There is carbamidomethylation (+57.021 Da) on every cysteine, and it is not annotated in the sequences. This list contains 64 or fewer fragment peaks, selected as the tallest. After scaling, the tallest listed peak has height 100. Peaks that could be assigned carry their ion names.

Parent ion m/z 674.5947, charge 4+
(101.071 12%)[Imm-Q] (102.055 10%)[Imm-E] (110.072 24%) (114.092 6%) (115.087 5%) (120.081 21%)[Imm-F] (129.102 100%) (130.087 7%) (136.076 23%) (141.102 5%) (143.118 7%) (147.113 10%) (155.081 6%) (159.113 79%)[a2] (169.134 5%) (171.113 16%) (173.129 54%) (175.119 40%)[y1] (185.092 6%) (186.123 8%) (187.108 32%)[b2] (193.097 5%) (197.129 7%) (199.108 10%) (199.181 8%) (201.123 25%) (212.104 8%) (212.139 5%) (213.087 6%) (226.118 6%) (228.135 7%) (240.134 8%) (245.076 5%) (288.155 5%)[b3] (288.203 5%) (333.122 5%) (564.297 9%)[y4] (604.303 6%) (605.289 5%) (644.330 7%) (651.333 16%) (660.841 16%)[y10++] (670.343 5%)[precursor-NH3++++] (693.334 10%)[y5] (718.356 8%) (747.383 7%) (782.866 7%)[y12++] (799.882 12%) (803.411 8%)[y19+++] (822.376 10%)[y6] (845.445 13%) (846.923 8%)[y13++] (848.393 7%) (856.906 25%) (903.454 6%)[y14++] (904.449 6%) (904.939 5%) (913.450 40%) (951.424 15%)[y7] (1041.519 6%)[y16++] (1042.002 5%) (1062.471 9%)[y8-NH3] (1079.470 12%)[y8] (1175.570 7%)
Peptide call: SVTPTKEFLKDEIKQEEETCKR (secure, 99%)
PTMs: only the fixed ones | Formula: C115H191N31O41S | Theoretical neutral mass: 2694.3534 Da | Error: -1.4 ppm | Explained intensity: 36% | Bonds covered: 13 of 21

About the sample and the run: organism=Homo sapiens. Sample conditions: material: peripheral blood mononuclear cells; treatment: inflammatory stimulation; extract: nuclear proteins; method: Q Exactive LC-MS/MS. Digested with trypsin. The fragments were produced by HCD.